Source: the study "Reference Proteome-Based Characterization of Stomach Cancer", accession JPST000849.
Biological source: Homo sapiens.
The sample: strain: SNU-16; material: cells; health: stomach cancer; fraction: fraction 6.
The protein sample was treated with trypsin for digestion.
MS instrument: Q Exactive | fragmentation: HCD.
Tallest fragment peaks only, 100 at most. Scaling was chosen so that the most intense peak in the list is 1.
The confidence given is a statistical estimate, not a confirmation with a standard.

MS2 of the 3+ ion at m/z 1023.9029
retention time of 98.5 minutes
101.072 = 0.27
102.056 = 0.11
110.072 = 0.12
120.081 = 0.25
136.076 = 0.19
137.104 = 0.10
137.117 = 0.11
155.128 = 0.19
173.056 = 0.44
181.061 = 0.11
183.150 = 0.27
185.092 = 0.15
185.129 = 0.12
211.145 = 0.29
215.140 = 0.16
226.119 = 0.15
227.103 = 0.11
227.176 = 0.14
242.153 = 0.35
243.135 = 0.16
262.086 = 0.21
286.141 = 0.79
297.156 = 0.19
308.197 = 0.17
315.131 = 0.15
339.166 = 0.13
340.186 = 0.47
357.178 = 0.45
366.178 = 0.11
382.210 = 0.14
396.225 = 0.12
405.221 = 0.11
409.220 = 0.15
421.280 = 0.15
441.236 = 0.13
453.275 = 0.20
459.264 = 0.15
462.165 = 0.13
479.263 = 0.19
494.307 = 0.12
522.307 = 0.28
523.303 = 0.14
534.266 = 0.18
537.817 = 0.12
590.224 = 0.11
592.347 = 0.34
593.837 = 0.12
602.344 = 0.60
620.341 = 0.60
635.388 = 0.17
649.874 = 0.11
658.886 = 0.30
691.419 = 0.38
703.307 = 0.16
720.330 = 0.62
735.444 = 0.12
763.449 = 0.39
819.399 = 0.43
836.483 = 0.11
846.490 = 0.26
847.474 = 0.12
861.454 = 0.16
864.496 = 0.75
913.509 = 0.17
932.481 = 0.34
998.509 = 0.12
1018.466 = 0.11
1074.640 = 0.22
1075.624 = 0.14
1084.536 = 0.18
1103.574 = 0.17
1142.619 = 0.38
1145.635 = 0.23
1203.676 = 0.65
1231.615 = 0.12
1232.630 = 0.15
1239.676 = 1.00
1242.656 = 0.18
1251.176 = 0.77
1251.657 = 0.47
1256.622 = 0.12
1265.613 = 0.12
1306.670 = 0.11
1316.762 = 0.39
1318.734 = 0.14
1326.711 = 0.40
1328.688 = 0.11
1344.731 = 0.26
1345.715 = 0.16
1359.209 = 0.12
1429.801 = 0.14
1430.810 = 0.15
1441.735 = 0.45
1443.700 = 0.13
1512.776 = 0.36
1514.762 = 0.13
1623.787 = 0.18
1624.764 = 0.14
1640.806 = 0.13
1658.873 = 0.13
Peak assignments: 155.128 y1 +K[Label:13C(6)15N(2)], 405.221 y3 +YS, 534.266 y4 +E, 720.330 y6 +GE, 819.399 y7 +V, 932.481 y8 +I, 1142.619 y10 +PI, 1239.676 y11 +P, 620.341 y11++, 1326.711 y12 +S, 1441.735 y13 +D, 1512.776 y14 +A, 185.129 b2 +AL, 409.220 b4 +SH, 522.307 b5 +I, 635.388 b6 +L, 763.449 b7 +Q, 864.496 b8 +T, 1074.640 b10 +PI, 537.817 b10++, 1203.676 b11 +E, 602.344 b11++, 1316.762 b12 +I, 658.886 b12++, 137.117 y1-H2O, 703.307 y6-NH3, 1623.787 y15-NH3, 846.490 b8-H2O, 847.474 b8-NH3, 649.874 b12-H2O++, 494.307 a5, 183.150 PI-CO internal, 185.092 SP internal, 211.145 PI internal, 215.140 IE-CO internal, 227.176 IL internal, 243.135 IE internal, 286.141 VGE internal, 308.197 PPI internal, 315.131 QAD internal, 340.186 PIE internal, 421.280 PPII internal, 441.236 TPIE internal, 453.275 PIEI internal, 101.072 immonium Q, 102.056 immonium E, 110.072 immonium H, 136.076 immonium Y
Candidate peptides: {"ALSHILQTPIEIIQADSPPIIVGEEYSK[Label:13C(6)15N(2)]": "90%"}
Modified residues: a heavy SILAC label on K28
Molecular formula: C133[13C]6H225N31[15N]2O44
Calculated monoisotopic mass: 3068.6525 Da
Precursor mass error: +11.2 ppm
Cleavages seen: 20 of 27
Protein: Deubiquitinase OTUD6B (OTUD6B, Q8N6M0)
Location: 233-260
Taxon: Homo sapiens
Observed mass: 3068.687 Da